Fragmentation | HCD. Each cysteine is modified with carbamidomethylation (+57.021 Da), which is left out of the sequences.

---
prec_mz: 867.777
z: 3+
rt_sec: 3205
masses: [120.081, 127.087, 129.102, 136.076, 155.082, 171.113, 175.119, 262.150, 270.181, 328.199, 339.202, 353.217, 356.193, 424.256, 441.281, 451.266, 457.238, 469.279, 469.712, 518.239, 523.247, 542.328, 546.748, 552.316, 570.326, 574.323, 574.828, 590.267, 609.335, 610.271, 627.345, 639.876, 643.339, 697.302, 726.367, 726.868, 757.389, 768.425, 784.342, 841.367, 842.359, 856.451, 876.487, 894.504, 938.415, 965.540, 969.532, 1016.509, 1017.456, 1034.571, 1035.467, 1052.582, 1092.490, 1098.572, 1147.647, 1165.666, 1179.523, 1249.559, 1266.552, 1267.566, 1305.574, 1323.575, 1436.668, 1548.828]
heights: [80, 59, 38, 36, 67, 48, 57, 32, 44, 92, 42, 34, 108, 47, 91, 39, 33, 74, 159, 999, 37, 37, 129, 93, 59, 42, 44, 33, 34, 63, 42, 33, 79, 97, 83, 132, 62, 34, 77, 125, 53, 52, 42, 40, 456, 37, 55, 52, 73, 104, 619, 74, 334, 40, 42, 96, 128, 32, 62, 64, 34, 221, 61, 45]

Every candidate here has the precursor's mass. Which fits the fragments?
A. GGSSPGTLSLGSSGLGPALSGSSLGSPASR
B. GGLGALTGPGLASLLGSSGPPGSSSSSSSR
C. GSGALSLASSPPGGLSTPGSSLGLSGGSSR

Answer: B
b and y ions with a match: 3 for A, 25 for B and 2 for C.

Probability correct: 0.99
Annotation:
518.239	y11++
1035.467	y11+
938.415	y10+
1092.490	y12+
1323.575	y15+
469.712	y10++
546.748	y12++
1179.523	y13+
841.367	y9+
356.193	b5+
1034.571	b13-H2O+
1165.666	b14+
552.316	b7-H2O+
328.199	a5+
441.281	a6+
784.342	y8+
469.279	b6+
1052.582	b13+
1017.456	y11-H2O+
155.082	internal GP
1267.566	y14+ 13C
1266.552	y14+
1436.668	y16+
570.326	b7+
127.087	internal GP-CO
175.119	y1+
1016.509	y23++
171.113	internal GL
1548.828	b19-H2O+
339.202	internal PGLA
876.487	b11-H2O+
627.345	b8+
1147.647	b14-H2O+
894.504	b11+
451.266	b6-H2O+
523.247	y5+
542.328	a7+
965.540	b12+
1305.574	y15-H2O+
609.335	b8-H2O+
590.267	y13++
262.150	y2+